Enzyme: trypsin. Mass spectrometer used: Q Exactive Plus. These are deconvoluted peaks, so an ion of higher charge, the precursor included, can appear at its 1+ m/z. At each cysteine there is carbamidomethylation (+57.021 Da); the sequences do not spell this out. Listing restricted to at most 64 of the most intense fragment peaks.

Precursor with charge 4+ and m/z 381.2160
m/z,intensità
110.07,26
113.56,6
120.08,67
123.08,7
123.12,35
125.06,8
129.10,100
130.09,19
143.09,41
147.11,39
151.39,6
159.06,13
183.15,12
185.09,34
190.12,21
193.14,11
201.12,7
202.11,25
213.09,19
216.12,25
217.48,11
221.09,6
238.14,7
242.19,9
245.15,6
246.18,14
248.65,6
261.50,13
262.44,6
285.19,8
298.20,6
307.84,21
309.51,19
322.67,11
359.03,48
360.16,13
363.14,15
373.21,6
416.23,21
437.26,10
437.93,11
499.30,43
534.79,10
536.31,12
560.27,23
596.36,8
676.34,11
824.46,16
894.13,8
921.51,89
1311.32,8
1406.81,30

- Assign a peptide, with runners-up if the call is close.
  DPLKFPDLNHVVK 99%

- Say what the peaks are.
  immonium H at 110.07, immonium F at 120.08, y1-H2O at 129.10, y1-NH3 at 130.09, y1 at 147.11, a2 at 185.09, b2 at 213.09, y2 at 246.18, y8^3 at 307.84, y11^3 at 437.26, y9^2 at 534.79, y5 at 596.36, internal-PDLNHV at 676.34, y7 at 824.46, y8 at 921.51, y12 at 1406.81

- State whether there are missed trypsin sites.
  Missed cleavage count: 1; located after K4.

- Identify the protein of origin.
  Catalase A (katA, O52762), residues 137 to 149.

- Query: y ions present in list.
  y1, y2, y5, y7, y8, y9, y11 and y12.

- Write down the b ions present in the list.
  b2.